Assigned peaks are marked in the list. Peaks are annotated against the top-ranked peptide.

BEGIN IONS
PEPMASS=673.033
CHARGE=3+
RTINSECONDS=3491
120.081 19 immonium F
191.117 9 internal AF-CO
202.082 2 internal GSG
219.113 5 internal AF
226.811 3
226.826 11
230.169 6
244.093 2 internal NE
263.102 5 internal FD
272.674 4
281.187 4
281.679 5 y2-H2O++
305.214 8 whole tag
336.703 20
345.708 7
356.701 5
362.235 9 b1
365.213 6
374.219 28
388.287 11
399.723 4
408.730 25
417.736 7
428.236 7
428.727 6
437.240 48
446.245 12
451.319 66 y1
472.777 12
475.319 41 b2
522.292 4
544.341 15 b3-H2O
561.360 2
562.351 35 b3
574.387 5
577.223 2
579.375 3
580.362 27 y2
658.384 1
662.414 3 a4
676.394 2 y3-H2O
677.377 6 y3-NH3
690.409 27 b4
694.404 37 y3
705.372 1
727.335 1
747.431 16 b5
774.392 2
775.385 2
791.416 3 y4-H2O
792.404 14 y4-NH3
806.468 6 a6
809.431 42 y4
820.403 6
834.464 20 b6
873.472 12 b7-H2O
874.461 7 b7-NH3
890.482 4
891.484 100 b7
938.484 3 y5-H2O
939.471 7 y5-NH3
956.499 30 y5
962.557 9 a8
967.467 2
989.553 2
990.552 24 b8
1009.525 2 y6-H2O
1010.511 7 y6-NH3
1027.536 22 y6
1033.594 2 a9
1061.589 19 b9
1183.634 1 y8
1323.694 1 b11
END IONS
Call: [TMTpro]-GLSQGSGVAFDNEK[TMTpro]
How sure: 0.99
Elemental formula: C75[13C]14H143N19[15N]4O29
Monoisotopic mass: 2016.0773 Da
Backbone bonds with an ion: 13 of 13
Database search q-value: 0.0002
Observed mass: 2016.077 Da

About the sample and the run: For digestion, trypsin was used. The instrument in this experiment was Orbitrap Fusion Lumos.